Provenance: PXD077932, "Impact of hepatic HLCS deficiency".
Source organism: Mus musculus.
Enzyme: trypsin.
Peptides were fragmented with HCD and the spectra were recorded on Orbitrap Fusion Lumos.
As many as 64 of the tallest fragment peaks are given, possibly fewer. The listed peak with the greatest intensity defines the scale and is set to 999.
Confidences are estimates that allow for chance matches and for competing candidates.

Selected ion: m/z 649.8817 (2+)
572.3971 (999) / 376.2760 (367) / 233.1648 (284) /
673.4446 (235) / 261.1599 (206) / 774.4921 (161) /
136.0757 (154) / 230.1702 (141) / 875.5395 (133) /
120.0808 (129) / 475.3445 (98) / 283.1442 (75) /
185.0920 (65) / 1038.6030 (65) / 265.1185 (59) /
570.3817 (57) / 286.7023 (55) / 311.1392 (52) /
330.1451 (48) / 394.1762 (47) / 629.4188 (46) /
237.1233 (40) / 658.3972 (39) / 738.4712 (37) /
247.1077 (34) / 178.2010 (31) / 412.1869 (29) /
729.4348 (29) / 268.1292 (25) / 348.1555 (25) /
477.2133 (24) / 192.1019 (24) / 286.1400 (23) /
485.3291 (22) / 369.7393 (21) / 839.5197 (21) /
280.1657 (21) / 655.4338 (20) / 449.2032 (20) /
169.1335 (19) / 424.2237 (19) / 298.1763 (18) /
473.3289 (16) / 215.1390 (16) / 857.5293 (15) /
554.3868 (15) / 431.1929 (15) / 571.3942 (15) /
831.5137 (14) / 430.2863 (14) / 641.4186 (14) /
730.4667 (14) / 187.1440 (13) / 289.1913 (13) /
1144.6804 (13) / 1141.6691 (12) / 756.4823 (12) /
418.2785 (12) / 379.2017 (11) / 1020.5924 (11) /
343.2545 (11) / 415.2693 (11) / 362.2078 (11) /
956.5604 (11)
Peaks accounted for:
ion	m/z
y3	572.3971
y1	376.2760
a2	233.1648
y4	673.4446
b2	261.1599
y5	774.4921
Y immonium	136.0757
cleaved tag	230.1702
y6	875.5395
F immonium	120.0808
y2	475.3445
int FY-CO	283.1442
y7	1038.6030
int YT	265.1185
int FY	311.1392
int FYT-H2O	394.1762
int YT-CO	237.1233
int YT-H2O	247.1077
int FYT	412.1869
int TPV-H2O	280.1657
y4-H2O	655.4338
b3	424.2237
int TPV	298.1763
y6-H2O	857.5293
y3-H2O	554.3868
y5-H2O	756.4823
y7-H2O	1020.5924
Likeliest peptide: IFYTTTPVK(+229.16), probability 99%
Modifications: a TMT 6/10/11-plex tag on K9; Molecular formula: C60[13C]4H100N11[15N]O16; Precursor error: +0.3 ppm; Cleavages seen: 7 of 8; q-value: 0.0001; Species: Mus musculus